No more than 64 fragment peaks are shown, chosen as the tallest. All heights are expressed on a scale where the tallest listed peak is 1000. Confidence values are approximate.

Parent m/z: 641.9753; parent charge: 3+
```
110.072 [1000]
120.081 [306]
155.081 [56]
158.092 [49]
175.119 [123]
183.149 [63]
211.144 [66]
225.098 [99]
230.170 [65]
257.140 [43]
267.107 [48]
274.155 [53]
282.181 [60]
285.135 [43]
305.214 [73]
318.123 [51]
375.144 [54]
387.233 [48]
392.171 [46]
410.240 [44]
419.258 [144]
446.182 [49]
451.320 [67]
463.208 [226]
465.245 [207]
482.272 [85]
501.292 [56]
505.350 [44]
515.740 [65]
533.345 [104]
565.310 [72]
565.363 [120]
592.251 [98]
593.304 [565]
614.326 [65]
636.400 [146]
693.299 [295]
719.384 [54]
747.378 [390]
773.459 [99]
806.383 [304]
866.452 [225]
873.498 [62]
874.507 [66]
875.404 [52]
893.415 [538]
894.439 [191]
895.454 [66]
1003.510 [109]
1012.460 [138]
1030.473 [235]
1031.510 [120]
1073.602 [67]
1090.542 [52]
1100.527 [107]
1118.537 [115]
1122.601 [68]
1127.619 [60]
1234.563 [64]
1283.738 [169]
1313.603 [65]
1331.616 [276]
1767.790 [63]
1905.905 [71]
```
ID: [+304.2071]-C[+57.0215]QPGFHSLTEAGC[+57.0215]R
Confidence: confident
Calculated mass: 1922.9052 Da; Mass error: -0.6 ppm; Bond coverage: 12 of 13; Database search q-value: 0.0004; From protein: Laminin subunit gamma-1 (LAMC1, A0A9F2N4C2); Protein's organism: Python bivittatus; Residues whose order the peaks leave open: G12-C13
Ion assignments: 110.072 -> immonium H; 593.304 -> b2; 893.415 -> y8; 747.378 -> b4; 120.081 -> immonium F; 806.383 -> y7; 693.299 -> y6; 1331.616 -> y12; 1030.473 -> y9; 463.208 -> y4; 866.452 -> a5; 465.245 -> b1; 894.439 -> b5; 1012.460 -> y9-H2O; 175.119 -> y1; 1031.510 -> b6; 1118.537 -> b7; 1003.510 -> a6; 1100.527 -> b7-H2O; 225.098 -> int HS; 592.251 -> y5; 305.214 -> cleaved tag; 565.310 -> a2; 1313.603 -> y12-H2O; 515.740 -> y9(2+); 1234.563 -> y11; 155.081 -> int PG; 375.144 -> y3-NH3; 719.384 -> a4; 1090.542 -> a7; 875.404 -> b13(2+); 318.123 -> y2-NH3; 446.182 -> y4-NH3; 158.092 -> y1-NH3; 392.171 -> y3; 257.140 -> int FH-CO; 285.135 -> int FH

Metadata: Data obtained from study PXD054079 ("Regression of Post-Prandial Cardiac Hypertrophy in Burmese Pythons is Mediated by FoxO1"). Organism of origin: Python bivittatus. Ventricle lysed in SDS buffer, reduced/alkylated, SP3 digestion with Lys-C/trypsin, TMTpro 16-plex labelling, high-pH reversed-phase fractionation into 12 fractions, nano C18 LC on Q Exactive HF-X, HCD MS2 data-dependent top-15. Recorded for this sample: material: heart ventricle tissue; mixed: pooled feeding timepoints (TMT multiplex). Protease for the digest: trypsin. Analysis was carried out on Q Exactive HF-X. These are deconvoluted peaks, so an ion of higher charge, the precursor included, can appear at its 1+ m/z.